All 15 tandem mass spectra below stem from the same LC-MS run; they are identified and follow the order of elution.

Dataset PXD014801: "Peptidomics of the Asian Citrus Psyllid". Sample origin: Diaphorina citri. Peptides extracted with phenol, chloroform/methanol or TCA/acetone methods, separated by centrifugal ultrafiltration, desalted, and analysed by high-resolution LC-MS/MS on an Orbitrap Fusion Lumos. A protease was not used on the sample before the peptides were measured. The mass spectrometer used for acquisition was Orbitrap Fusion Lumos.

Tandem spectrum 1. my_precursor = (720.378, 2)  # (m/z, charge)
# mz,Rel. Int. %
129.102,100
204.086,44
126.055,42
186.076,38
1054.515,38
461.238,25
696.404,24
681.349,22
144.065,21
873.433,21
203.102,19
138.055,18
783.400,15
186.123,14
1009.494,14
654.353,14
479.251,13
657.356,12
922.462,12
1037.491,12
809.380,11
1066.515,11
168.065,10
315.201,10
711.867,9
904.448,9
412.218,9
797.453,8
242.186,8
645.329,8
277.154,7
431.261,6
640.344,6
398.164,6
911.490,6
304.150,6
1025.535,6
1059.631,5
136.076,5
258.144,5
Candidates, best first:
  SGLKPEGNPEGKLN, 90%
Modifications: none | Calculated mass: 1438.7416 Da | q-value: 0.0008 | From protein: Uncharacterized protein LOC103507166 isoform X1 (LOC103507166, A0A1S3CXH2) | Location: 145-158 | Neutral mass: 1438.741 Da
Fragment ions: y4 431.261, y6 657.356, y10 1054.515, b3 258.144, b8 783.400, b10 1009.494, b11 1066.515, b13(2+) 654.353, y10-NH3 1037.491, parent-NH3(2+) 711.867, internal PEGN 398.164, internal KPEG 412.218

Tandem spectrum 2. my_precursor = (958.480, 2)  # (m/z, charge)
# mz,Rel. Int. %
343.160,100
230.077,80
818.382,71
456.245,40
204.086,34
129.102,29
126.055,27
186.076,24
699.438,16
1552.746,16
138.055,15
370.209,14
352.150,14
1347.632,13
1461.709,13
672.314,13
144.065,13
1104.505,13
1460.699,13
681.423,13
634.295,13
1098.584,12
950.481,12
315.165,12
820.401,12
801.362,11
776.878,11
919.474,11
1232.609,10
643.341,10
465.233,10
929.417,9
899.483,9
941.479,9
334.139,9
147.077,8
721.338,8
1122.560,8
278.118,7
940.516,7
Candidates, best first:
  DNLIIDKSAQPSGKGNMQ, 99%
Modifications: none | Calculated mass: 1914.9469 Da | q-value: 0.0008 | From protein: Phosphatidylinositol-binding clathrin assembly protein LAP (LOC103516095, A0A1S3DCN5) | Location: 502-519 | Neutral mass: 1914.945 Da
Fragment ions: y1 147.077, y2 278.118, y6 634.295, y7 721.338, y8 818.382, y11 1104.505, y12 1232.609, y13 1347.632, y14 1460.699, b2 230.077, b3 343.160, b4 456.245, b8 899.483, b10 1098.584, y8-NH3 801.362, y9-NH3 929.417, a3 315.165, internal PSGK 370.209, y14+i 1461.709

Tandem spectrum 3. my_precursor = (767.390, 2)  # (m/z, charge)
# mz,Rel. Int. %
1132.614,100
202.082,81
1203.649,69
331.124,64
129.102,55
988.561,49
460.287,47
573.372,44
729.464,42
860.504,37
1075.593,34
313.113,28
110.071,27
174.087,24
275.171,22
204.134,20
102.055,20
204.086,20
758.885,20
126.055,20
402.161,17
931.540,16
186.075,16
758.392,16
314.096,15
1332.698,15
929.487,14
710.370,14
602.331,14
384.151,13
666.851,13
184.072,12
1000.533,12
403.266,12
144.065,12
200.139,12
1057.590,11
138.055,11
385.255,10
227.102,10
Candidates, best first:
  NSEAGSGAMGVLGKAKG, 99%
Modifications: none | Calculated mass: 1532.7617 Da | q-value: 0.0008 | From protein: Uncharacterized protein LOC103507921 isoform X2 (LOC103507921, A0A3Q0IVQ9) | Location: 136-152 | Neutral mass: 1532.765 Da
Fragment ions: y2 204.134, y3 275.171, y4 403.266, y5 460.287, y6 573.372, y8 729.464, y9 860.504, y10 931.540, y11 988.561, y12 1075.593, y13 1132.614, y14 1203.649, y14(2+) 602.331, y15 1332.698, y15(2+) 666.851, y16(2+) 710.370, b2 202.082, b3 331.124, b4 402.161, y4-H2O 385.255, y12-H2O 1057.590, b2-H2O 184.072, b3-H2O 313.113, b3-NH3 314.096, b4-H2O 384.151, a2 174.087, internal KA 200.139, immonium E 102.055

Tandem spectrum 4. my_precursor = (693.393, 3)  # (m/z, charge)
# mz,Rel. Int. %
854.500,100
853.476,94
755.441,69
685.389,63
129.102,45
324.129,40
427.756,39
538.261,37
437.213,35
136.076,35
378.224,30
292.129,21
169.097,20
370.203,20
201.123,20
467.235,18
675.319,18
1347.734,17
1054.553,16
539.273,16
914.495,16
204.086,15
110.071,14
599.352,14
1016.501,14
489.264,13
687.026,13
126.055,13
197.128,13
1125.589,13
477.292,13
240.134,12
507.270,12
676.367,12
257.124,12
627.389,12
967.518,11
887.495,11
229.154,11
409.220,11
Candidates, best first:
  VGVKTAAQVVASNPAPVAAEAK, 90%
Modifications: none | Calculated mass: 2077.1532 Da | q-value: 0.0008 | From protein: Protein LSM14 homolog A (LOC103514700, A0A1S3DAQ1) | Location: 376-397 | Neutral mass: 2077.157 Da
Fragment ions: y5 489.264, y7 685.389, y9 853.476, y10 967.518, y11 1054.553, y12 1125.589, b7 627.389, b8 755.441, b8(2+) 378.224, b9 854.500, b9(2+) 427.756, b10(2+) 477.292, y2-NH3 201.123, y8-NH3(2+) 370.203, a2 129.102, internal PA 169.097, internal PV 197.128

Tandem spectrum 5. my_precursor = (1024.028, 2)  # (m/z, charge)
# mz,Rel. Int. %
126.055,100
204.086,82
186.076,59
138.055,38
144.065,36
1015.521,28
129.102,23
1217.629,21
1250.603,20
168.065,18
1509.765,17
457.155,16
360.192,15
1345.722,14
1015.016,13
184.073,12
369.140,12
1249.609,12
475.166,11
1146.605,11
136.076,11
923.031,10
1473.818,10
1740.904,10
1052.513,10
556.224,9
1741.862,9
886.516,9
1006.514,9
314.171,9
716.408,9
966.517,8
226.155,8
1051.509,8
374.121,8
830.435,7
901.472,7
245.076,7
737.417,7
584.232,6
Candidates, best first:
  DEETVKKAMEAVANQGKAK, 99%
Modifications: none | Calculated mass: 2046.0416 Da | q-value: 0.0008 | From protein: phosphoglycerate mutase (2,3-diphosphoglycerate-dependent) (LOC113467714, A0A3Q0IUE3) | Location: 84-102 | Neutral mass: 2046.041 Da
Fragment ions: y7 716.408, y9 886.516, y11 1146.605, y12 1217.629, y13 1345.722, y14 1473.818, y14(2+) 737.417, y18(2+) 966.517, b2 245.076, b3 374.121, b4 475.166, b7 830.435, b8 901.472, y1-H2O 129.102, b4-H2O 457.155, b5-H2O 556.224, parent-H2O(2+) 1015.016, parent-NH3(2+) 1015.521

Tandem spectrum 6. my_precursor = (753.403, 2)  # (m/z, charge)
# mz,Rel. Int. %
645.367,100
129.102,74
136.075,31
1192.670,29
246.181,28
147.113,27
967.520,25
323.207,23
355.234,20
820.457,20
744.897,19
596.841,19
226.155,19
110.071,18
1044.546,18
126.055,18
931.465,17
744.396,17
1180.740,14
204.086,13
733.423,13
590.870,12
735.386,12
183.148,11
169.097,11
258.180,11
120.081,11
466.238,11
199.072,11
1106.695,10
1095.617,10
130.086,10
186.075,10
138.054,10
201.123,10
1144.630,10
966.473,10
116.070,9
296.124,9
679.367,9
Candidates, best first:
  ESPPKFSPNYIVK, 99%
Modifications: none | Calculated mass: 1504.7926 Da | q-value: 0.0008 | From protein: Cysteine proteinase COT44-like (LOC103506723, A0A1S3CWP8) | Location: 13-25 | Neutral mass: 1504.791 Da
Fragment ions: y1 147.113, y2 246.181, y6 733.423, y7 820.457, y8 967.520, y9 1095.617, y10 1192.670, y10(2+) 596.841, y11(2+) 645.367, y1-H2O 129.102, y1-NH3 130.086, b2-H2O 199.072, b3-H2O 296.124, b9-H2O 966.473, parent-H2O(2+) 744.396, internal PK 226.155, internal PPK 323.207, immonium F 120.081, immonium Y 136.075, parent-H2O(2+)+i 744.897

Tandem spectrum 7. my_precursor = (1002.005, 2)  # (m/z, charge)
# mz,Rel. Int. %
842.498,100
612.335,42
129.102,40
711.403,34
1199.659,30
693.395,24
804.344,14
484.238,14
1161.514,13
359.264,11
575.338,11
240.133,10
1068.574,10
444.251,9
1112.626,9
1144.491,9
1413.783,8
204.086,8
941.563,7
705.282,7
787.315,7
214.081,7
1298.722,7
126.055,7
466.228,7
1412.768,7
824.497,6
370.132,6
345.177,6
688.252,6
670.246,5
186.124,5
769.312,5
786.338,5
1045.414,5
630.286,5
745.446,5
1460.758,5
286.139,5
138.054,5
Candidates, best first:
  SSGSSGQNVSGNVPGLSEKVL, 90%
Modifications: none | Calculated mass: 2001.9967 Da | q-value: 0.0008 | From protein: Uncharacterized protein LOC113472191 isoform X1 (LOC113472191, A0A3Q0JGY9) | Location: 25-45 | Neutral mass: 2001.995 Da
Fragment ions: y3 359.264, y5 575.338, y7 745.446, y8 842.498, y9 941.563, y11 1112.626, y12 1199.659, y13 1298.722, y14 1412.768, b8 705.282, b9 804.344, b13 1161.514, b3-H2O 214.081, b8-NH3 688.252, b9-H2O 786.338, b9-NH3 787.315, b12-NH3 1045.414, b13-NH3 1144.491, internal SEK 345.177, internal PGLSE 484.238, internal PGLSEK 612.335, y14+i 1413.783

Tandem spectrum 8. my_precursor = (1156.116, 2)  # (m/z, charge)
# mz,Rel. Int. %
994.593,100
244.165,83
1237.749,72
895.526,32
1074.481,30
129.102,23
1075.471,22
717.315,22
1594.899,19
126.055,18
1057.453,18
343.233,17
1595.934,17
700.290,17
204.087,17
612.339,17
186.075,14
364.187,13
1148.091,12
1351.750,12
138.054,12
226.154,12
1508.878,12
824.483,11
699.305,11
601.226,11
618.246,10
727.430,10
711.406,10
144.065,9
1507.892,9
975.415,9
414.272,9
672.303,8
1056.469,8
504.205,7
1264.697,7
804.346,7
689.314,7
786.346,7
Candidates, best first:
  SGSSGQNVSGNVPGLSEKVLAVPK, 90%
Modifications: none | Calculated mass: 2310.2179 Da | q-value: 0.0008 | From protein: Uncharacterized protein LOC113472191 isoform X1 (LOC113472191, A0A3Q0JGY9) | Location: 26-49 | Neutral mass: 2310.217 Da
Fragment ions: y2 244.165, y3 343.233, y4 414.272, y12 1237.749, y15 1507.892, y16 1594.899, b6 504.205, b7 618.246, b8 717.315, b9 804.346, b11 975.415, b12 1074.481, y1-H2O 129.102, y2-H2O 226.154, b7-NH3 601.226, b8-H2O 699.305, b8-NH3 700.290, b12-H2O 1056.469, b12-NH3 1057.453

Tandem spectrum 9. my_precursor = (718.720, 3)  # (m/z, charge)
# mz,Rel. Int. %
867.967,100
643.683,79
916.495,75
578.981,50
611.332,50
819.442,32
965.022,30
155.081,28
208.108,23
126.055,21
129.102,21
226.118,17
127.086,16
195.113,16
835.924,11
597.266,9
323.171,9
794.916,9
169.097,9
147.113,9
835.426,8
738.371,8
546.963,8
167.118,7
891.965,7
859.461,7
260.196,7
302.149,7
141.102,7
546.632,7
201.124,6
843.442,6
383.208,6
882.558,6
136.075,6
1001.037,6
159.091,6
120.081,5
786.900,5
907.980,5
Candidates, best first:
  GPAPPPPATNAWDRPLNAALK, 90%
Modifications: none | Calculated mass: 2153.1382 Da | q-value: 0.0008 | From protein: Protein PRRC2C (LOC103512130, A0A3Q0J3F8) | Location: 1178-1198 | Neutral mass: 2153.138 Da
Fragment ions: y1 147.113, y2 260.196, y8 882.558, y15(2+) 819.442, y16(2+) 867.967, y17(2+) 916.495, y18(2+) 965.022, y18(3+) 643.683, b2 155.081, b3 226.118, b4 323.171, y1-H2O 129.102, y16-NH3(2+) 859.461, y17-NH3(2+) 907.980, b3-H2O 208.108, a2 127.086, internal PA-CO 141.102, internal PP-CO 167.118, internal PA 169.097, internal PP 195.113, immonium W 159.091

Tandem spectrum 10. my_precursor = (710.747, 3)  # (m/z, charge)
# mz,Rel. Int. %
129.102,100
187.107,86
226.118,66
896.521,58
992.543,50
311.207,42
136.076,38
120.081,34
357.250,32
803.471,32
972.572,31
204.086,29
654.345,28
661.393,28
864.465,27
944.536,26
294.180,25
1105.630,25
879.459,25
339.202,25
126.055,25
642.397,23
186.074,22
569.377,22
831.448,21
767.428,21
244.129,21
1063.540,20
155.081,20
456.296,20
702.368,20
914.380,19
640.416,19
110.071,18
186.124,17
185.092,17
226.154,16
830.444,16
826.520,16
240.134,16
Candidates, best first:
  GPALPKEDALLQAALGKKAAPA, 90%
Modifications: none | Calculated mass: 2129.2208 Da | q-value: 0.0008 | Neutral mass: 2129.219 Da
Fragment ions: y2 187.107, y7 642.397, y9 826.520, y18(2+) 896.521, b2 155.081, b3 226.118, b4 339.202, b9 879.459, b10 992.543, b11 1105.630, b20(2+) 972.572, y3-H2O 240.134, y19-NH3(2+) 944.536, a4 311.207, internal PKEDAL 654.345

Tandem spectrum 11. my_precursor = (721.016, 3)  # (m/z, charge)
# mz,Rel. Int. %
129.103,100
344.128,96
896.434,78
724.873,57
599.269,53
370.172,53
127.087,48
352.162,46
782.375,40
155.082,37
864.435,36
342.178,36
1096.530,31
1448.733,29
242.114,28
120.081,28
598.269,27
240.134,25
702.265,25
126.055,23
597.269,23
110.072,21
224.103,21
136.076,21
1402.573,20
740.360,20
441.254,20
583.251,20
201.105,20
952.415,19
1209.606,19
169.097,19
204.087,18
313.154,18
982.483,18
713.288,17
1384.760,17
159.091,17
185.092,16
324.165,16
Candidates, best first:
  GPSGAPMDPAALNSIM[Oxidation]GHKFF, 95%
Modifications: oxidation on M16 | Calculated mass: 2160.0132 Da | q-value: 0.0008 | From protein: Spidroin-1-like (LOC103523995, A0A1S3DSL9) | Neutral mass: 2160.026 Da
Fragment ions: y2 313.154, y3 441.254, y6 782.375, y8 982.483, y9 1096.530, y10 1209.606, y13 1448.733, y13(2+) 724.873, y16(2+) 896.434, b2 155.082, b3 242.114, b5 370.172, b7 598.269, b8 713.288, b11 952.415, y16-CH4SO(2+) 864.435, b3-H2O 224.103, b5-H2O 352.162, a2 127.087, a5 342.178, internal AP 169.097, internal PS 185.092, internal PAA 240.134, internal PMD 344.128, immonium H 110.072, immonium F 120.081

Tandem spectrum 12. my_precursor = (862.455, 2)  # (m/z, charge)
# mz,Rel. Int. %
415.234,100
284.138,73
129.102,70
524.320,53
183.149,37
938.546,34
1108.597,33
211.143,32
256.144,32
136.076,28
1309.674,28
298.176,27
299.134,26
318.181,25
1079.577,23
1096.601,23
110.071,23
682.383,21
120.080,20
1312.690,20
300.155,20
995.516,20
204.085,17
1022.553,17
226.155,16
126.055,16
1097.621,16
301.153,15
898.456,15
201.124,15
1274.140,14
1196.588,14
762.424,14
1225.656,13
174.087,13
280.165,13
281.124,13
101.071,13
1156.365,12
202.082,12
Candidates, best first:
  NSPLSEGTPKANLPWL, 99%
Modifications: none | Calculated mass: 1722.8941 Da | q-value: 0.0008 | From protein: Activating signal cointegrator 1 complex subunit 2 homolog (LOC103508170, A0A1S3CZB2) | Location: 31-46 | Neutral mass: 1722.895 Da
Fragment ions: y2 318.181, y3 415.234, y8 938.546, y11 1225.656, y12 1312.690, b2 202.082, b3 299.134, b12 1196.588, b13 1309.674, y10-NH3 1079.577, b3-H2O 281.124, a2 174.087, internal SPL-H2O 280.165, internal SPL 298.176, internal PKANL 524.320

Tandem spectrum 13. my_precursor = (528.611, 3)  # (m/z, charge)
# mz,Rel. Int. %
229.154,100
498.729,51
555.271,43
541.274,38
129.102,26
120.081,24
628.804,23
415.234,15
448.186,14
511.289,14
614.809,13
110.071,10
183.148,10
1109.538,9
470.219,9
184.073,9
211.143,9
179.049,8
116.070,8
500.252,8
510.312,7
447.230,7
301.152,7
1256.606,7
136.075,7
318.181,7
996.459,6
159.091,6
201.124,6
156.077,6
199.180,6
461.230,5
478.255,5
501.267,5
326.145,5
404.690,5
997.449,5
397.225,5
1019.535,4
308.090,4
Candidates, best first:
  TSHFSLHEGIFVPL, 90%
Modifications: none | Calculated mass: 1582.8144 Da | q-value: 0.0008 | From protein: Uncharacterized protein LOC113469268 (LOC113469268, A0A3Q0J7F0) | Location: 473-486 | Neutral mass: 1582.811 Da
Fragment ions: y2 229.154, b3 326.145, b8(2+) 470.219, b9 996.459, b9(2+) 498.729, b10 1109.538, b10(2+) 555.271, b11 1256.606, b11(2+) 628.804, y2-H2O 211.143, internal SL 201.124, internal GIF 318.181, immonium H 110.071, immonium F 120.081

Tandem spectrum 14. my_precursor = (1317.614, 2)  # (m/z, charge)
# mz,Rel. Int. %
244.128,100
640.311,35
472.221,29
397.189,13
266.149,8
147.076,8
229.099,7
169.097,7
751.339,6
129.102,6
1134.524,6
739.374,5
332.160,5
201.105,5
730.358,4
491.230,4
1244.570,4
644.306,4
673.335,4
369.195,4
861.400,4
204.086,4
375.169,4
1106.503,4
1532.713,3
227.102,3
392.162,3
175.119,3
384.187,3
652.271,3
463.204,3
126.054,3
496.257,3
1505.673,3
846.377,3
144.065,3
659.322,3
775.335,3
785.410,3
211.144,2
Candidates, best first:
  GMPLPYAMPSQAPYPMYVPAPMPQ, 90%
Modifications: none | Calculated mass: 2633.2191 Da | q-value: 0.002 | Neutral mass: 2633.213 Da
Fragment ions: y1 147.076, y2 244.128, y3 375.169, y4 472.221, y6 640.311, y7 739.374, b5 496.257, b6 659.322, b7 730.358, b8 861.400, b12 1244.570, y2-NH3 227.102, internal AP 169.097, internal MP-CO 201.105, internal PL 211.144, internal MP 229.099, internal PAP 266.149, internal PYA 332.160, internal PSQA 384.187, internal YPM 392.162, internal PAPM 397.189, internal PMYV 491.230, internal PSQAPY 644.306, internal PLPYAM 673.335

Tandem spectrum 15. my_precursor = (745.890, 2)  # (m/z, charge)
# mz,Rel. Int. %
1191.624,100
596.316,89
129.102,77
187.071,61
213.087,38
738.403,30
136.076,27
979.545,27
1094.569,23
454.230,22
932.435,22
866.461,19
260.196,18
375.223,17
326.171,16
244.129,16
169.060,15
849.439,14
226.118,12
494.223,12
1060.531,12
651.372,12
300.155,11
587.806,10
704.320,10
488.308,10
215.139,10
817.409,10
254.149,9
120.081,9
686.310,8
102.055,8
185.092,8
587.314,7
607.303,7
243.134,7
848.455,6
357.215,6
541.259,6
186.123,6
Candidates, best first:
  EGLPDLQSYLDKL, 99%
Modifications: none | Calculated mass: 1489.7664 Da | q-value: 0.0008 | From protein: Translation elongation factor 2 (LOC103518196, A0A1S3DI48) | Location: 827-839 | Neutral mass: 1489.765 Da
Fragment ions: y2 260.196, y3 375.223, y4 488.308, y5 651.372, y6 738.403, y7 866.461, y8 979.545, y9 1094.569, y10 1191.624, y10(2+) 596.316, b2 187.071, b3 300.155, y3-H2O 357.215, y7-H2O 848.455, y7-NH3 849.439, y10-H2O(2+) 587.314, y10-NH3(2+) 587.806, b2-H2O 169.060, b5-H2O 494.223, b6-H2O 607.303, a1 102.055, internal PD-CO 185.092, internal PD 213.087, internal DK 244.129, internal LPD 326.171, internal PDLQ 454.230, internal PDLQS 541.259, internal PDLQSY 704.320, immonium Y 136.076